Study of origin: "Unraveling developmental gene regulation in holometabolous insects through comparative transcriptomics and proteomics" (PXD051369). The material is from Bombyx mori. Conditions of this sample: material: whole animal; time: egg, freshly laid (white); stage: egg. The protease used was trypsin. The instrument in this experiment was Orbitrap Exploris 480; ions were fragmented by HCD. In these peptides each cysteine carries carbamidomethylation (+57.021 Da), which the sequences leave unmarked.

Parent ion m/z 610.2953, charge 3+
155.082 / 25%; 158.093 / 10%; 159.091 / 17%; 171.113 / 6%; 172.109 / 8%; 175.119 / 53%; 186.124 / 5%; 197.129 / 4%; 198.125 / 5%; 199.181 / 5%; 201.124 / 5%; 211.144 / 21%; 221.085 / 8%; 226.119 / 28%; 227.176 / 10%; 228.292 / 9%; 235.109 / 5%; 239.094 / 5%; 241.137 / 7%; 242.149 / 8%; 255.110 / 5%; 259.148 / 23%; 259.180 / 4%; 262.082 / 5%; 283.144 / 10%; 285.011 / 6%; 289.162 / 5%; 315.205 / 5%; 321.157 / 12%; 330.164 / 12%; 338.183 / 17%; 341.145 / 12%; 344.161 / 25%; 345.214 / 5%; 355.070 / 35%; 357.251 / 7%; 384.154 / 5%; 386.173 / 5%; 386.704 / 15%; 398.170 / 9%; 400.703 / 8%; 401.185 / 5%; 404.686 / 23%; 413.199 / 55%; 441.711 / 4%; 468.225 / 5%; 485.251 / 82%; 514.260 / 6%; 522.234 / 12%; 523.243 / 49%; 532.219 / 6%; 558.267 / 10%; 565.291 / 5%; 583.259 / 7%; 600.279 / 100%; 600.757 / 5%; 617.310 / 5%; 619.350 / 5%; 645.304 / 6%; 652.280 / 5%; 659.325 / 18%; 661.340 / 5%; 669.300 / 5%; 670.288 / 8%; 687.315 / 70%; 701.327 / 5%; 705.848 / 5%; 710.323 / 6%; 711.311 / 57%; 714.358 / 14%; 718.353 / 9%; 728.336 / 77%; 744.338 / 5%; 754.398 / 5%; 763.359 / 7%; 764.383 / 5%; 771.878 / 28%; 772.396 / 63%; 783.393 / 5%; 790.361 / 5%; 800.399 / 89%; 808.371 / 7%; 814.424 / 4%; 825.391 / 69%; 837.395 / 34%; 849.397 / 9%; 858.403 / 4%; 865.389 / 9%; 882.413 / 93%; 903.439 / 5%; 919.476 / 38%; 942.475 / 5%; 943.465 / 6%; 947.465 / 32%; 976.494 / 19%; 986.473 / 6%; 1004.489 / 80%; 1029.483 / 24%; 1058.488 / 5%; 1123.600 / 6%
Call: (+42.01)-LMDRELFGPQDFYR (confidence 90%)
Mods: acetylation on the N-terminus
Molecular formula: C83H121N21O24S
Share of listed intensity explained: 72%
Backbone bonds with an ion: 13 of 13
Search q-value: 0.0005
Precursor neutral mass: 1827.864 Da
Explained peaks:
| m/z | ion |
|---|---|
| 155.082 | internal GP |
| 158.093 | y1-NH3+ |
| 175.119 | y1+ |
| 198.125 | internal PQ-CO |
| 226.119 | internal PQ |
| 259.148 | a2+ |
| 321.157 | y2-NH3+ |
| 338.183 | y2+ |
| 341.145 | internal PQD |
| 344.161 | b5++ |
| 398.170 | internal GPQD |
| 400.703 | b6++ |
| 404.686 | y6-NH3++ |
| 413.199 | y6++ |
| 441.711 | y7++ |
| 468.225 | y3-NH3+ |
| 485.251 | y3+ |
| 514.260 | internal DREL |
| 532.219 | internal MDRE |
| 558.267 | b4+ |
| 600.279 | y4+ |
| 659.325 | a5+ |
| 669.300 | b5-H2O+ |
| 670.288 | b5-NH3+ |
| 687.315 | b5+ |
| 705.848 | y11-NH3++ |
| 710.323 | y5-H2O+ |
| 711.311 | y5-NH3+ |
| 714.358 | y11++ |
| 728.336 | y5+ |
| 763.359 | y12-NH3++ |
| 771.878 | y12++ |
| 800.399 | b6+ |
| 808.371 | y6-NH3+ |
| 825.391 | y6+ |
| 837.395 | y13++ |
| 865.389 | y7-NH3+ |
| 882.413 | y7+ |
| 919.476 | a7+ |
| 947.465 | b7+ |
| 976.494 | a8+ |
| 986.473 | b8-H2O+ |
| 1004.489 | b8+ |
| 1029.483 | y8+ |